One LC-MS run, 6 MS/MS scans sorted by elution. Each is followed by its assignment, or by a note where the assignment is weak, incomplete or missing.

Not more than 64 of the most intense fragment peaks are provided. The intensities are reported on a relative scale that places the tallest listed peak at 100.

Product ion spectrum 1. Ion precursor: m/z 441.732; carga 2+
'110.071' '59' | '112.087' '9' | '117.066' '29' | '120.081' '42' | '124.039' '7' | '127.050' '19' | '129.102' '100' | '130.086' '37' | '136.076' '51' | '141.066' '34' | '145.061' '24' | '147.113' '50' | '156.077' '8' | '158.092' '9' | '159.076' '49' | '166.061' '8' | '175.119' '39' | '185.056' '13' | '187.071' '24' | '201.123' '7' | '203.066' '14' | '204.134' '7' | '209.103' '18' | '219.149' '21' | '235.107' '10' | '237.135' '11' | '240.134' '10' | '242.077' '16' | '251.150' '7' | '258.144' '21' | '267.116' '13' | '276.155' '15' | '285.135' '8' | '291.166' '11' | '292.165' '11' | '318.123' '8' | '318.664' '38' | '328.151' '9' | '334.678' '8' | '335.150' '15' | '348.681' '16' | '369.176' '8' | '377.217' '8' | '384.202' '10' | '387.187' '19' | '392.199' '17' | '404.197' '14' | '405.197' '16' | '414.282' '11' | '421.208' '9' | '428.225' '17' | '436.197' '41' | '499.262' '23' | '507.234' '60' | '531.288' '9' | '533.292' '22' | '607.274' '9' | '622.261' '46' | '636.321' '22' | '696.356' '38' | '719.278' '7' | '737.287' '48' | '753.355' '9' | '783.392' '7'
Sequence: VFHAHSGK
Assignment confidence: 0.99
Formula: C40H59N13O10; Backbone bonds with an ion: 7 of 7; Observed mass: 881.449 Da
Ions assigned:
147.113  y(1) +K
204.134  y(2) +G
291.166  y(3) +S
428.225  y(4) +H
499.262  y(5) +A
636.321  y(6) +H
318.664  y(6)²⁺
783.392  y(7) +F
392.199  y(7)²⁺
384.202  b(3) +VFH
129.102  y(1)-H2O
130.086  y(1)-NH3
219.149  a(2)
110.071  imm(H)
120.081  imm(F)

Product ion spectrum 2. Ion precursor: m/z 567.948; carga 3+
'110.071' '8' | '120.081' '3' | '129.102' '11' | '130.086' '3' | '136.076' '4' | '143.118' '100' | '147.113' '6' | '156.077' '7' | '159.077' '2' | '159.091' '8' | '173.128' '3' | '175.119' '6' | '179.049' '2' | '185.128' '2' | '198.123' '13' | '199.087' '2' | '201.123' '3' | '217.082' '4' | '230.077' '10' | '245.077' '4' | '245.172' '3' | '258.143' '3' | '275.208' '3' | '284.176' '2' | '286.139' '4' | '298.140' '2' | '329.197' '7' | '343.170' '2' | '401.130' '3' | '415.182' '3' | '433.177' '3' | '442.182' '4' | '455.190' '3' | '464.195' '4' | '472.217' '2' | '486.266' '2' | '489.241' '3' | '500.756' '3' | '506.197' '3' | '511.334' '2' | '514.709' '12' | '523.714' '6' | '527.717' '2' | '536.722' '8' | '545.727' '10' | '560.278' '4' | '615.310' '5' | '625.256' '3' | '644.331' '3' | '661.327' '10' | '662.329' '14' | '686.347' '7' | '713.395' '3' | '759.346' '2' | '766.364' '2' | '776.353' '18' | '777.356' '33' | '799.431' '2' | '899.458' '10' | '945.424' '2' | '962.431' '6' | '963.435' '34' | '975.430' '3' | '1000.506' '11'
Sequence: [+57.0215]-IDESSLTGESDHVKK
Assignment confidence: 0.70
Other possibilities: another sequence or form - 0.30
Observed mass: 1700.822 Da
Ions assigned:
147.113  y(1) +K
275.208  y(2) +K
511.334  y(4) +HV
713.395  y(6) +SD
899.458  y(8) +GE
1000.506  y(9) +T
500.756  y(9)²⁺
644.331  y(12)²⁺ +SSL
766.364  y(14)²⁺ +DE
286.139  b(2) +[+57.0215]-ID
415.182  b(3) +E
129.102  y(1)-H2O
130.086  y(1)-NH3
143.118  a(1)
258.143  a(2)
110.071  imm(H)

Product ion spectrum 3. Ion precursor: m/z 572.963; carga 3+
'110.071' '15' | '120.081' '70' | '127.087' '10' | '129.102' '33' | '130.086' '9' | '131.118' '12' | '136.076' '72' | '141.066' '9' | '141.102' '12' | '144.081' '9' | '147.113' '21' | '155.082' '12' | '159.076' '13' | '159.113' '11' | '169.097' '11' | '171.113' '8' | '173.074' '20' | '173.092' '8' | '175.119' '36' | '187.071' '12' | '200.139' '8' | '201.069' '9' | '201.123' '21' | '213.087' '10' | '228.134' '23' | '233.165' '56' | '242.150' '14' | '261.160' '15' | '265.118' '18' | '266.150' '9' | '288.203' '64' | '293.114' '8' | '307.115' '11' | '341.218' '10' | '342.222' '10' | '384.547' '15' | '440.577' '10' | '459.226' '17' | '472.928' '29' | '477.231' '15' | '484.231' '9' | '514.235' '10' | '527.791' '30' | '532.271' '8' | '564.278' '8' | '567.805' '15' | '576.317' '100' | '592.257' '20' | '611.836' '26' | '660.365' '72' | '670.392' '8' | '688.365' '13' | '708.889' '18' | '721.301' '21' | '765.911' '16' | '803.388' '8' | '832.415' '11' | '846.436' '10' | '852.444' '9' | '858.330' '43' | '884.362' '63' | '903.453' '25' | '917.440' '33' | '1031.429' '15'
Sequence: GEGGPPAPPPNLTSNRR
Assignment confidence: 0.90
Formula: C72H117N25O24; Backbone bonds with an ion: 7 of 16; Observed mass: 1715.867 Da
Ions assigned:
175.119  y(1) +R
527.791  y(9)²⁺
576.317  y(10)²⁺ +P
611.836  y(11)²⁺ +A
660.365  y(12)²⁺ +P
708.889  y(13)²⁺ +P
765.911  y(15)²⁺ +GG
187.071  b(2) +GE
567.805  y(10)-NH3²⁺
159.076  a(2)
266.150  internal PPA

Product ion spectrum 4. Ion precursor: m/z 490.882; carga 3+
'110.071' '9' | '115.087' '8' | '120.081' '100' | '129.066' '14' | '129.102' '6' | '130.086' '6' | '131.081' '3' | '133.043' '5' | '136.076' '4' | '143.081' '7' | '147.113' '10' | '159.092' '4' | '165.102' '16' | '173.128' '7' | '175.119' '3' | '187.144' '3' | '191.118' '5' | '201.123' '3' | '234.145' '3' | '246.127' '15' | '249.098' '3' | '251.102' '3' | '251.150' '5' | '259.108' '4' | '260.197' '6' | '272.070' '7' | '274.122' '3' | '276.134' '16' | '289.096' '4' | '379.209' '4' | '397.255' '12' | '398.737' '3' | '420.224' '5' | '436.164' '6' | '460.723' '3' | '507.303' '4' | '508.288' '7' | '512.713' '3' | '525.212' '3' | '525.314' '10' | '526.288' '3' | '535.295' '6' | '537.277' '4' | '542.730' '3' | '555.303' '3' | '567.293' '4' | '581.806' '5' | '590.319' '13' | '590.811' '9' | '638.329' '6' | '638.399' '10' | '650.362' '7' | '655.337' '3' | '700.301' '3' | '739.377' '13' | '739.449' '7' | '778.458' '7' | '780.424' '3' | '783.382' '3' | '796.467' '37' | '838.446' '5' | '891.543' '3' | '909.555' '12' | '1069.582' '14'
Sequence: none found
Observed mass: 1469.624 Da

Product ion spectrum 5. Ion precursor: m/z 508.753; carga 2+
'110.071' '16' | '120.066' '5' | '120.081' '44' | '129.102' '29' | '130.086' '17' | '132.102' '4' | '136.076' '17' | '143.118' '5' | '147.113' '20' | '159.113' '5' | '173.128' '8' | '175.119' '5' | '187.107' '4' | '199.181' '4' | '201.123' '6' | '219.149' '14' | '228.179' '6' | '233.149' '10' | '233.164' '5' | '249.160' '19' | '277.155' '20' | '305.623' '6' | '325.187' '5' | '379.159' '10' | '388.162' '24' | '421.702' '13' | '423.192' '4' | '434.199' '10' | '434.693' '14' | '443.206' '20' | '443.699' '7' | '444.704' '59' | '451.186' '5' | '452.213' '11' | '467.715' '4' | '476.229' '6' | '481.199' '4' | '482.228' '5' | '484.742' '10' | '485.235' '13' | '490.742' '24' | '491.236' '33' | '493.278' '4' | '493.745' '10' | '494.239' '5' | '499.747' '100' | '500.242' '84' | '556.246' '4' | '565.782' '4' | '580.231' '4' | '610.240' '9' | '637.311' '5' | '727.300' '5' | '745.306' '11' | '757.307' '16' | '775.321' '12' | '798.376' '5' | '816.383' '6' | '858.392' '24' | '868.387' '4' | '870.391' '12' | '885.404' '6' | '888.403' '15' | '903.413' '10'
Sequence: LSLEEFIK and a calcium ion in place of two protons (+37.947 Da), position not fixed by the fragments
Assignment confidence: 0.90
Observed mass: 1015.491 Da
Ions assigned:
147.113  y(1) +K
816.383  y(6)
903.413  y(7) +S
452.213  y(7)²⁺
201.123  b(2) +LS
481.199  b(4) +LE[+37.9469]
610.240  b(5) +E
757.307  b(6) +F
870.391  b(7) +I
129.102  y(1)-H2O
130.086  y(1)-NH3
798.376  y(6)-H2O
885.404  y(7)-H2O
443.206  y(7)-H2O²⁺
443.699  y(7)-NH3²⁺
173.128  a(2)
499.747  precursor-H2O²⁺
500.242  precursor-NH3²⁺
120.081  imm(F)

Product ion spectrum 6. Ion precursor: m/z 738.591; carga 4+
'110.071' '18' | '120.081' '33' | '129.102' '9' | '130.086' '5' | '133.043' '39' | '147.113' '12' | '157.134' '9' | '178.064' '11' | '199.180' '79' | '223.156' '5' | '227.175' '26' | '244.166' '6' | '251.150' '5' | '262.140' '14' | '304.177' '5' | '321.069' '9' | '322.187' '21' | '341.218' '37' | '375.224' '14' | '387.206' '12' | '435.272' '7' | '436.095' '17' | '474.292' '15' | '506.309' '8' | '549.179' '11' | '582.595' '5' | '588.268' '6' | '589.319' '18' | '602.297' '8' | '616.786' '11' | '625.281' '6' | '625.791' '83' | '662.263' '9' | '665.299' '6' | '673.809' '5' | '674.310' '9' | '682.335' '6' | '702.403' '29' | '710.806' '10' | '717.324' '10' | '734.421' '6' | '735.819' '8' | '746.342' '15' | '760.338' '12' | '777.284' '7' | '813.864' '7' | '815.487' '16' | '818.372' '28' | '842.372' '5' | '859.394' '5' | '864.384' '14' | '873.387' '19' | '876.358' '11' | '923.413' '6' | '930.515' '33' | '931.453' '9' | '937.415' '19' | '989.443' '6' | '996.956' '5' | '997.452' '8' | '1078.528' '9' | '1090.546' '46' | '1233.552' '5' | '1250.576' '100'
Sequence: AIHIALDC[+57.0215]C[+57.0215]GLTGVPEQFLTDTC[+57.0215]PPK with a calcium ion in place of two protons (+37.947 Da); the site is not settled
Assignment confidence: 0.90
Observed mass: 2950.335 Da
Ions assigned:
147.113  y(1) +K
244.166  y(2) +P
341.218  y(3) +P
602.297  y(5) +TC[+57.0215]
717.324  y(6) +D
818.372  y(7) +T
931.453  y(8) +L
1078.528  y(9) +F
735.819  y(12)²⁺ +PE[+37.9469]Q
813.864  y(14)²⁺ +GV
864.384  y(15)²⁺ +T
322.187  b(3) +AIH
435.272  b(4) +I
506.309  b(5) +A
734.421  b(7) +LD
873.387  b(16)²⁺
937.415  b(17)²⁺ +Q
129.102  y(1)-H2O
130.086  y(1)-NH3
304.177  b(3)-H2O
157.134  a(2)
436.095  internal DC[+57.0215]C[+57.0215]
549.179  internal LDC[+57.0215]C[+57.0215]
110.071  imm(H)
120.081  imm(F)
133.043  imm(C(cam))

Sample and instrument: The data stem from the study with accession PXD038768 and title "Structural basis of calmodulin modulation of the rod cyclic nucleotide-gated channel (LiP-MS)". The material is from Bos taurus. The sample: material: rod outer segment membranes. Protein cleavage by trypsin. Note that the data were acquired on Orbitrap Exploris 480 with HCD fragmentation.